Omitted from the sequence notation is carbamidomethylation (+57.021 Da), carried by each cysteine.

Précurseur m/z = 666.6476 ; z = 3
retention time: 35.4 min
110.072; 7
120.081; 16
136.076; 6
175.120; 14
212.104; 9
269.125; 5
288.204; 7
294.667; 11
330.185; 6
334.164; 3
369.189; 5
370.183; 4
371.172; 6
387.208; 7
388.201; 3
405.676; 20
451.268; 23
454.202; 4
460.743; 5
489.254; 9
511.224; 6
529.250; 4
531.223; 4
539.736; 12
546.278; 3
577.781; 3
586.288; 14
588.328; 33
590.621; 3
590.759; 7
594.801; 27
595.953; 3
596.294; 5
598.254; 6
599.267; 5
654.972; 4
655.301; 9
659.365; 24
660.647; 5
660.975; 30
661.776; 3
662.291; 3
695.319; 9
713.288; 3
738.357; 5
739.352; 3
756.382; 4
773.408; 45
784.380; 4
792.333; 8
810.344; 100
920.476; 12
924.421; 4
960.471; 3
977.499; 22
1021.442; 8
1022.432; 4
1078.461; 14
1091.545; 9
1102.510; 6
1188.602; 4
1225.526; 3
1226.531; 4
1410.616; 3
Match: PDRYYDPNGFNAHYLR, probability 0.99
Formula: C91H124N26O26 | Bond coverage: 13 of 15 | Taxon: Homo sapiens | Precursor neutral mass: 1996.921 Da | Order not fixed by the main ion series: P1-D2
Identified fragments:
mz,ion
175.120,y1
288.204,y2
451.268,y3
588.328,y4
294.667,y4++
659.365,y5
330.185,y5++
773.408,y6
387.208,y6++
920.476,y7
460.743,y7++
977.499,y8
489.254,y8++
1091.545,y9
546.278,y9++
1188.602,y10
594.801,y10++
595.953,y14+++
369.189,b3
695.319,b5
810.344,b6
405.676,b6++
454.202,b7++
1021.442,b8
511.224,b8++
1078.461,b9
539.736,b9++
1225.526,b10
1410.616,b12
756.382,y6-NH3
960.471,y8-NH3
586.288,y10-NH3++
792.333,b6-H2O
531.223,b9-NH3++
661.776,b11-NH3++
660.647,prec-H2O+++
660.975,prec-NH3+++
212.104,internal PN
269.125,internal PNG
110.072,imm H
120.081,imm F
136.076,imm Y
1226.531,b10 isotope

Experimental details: Origin (species): Homo sapiens. Fragmentation | HCD.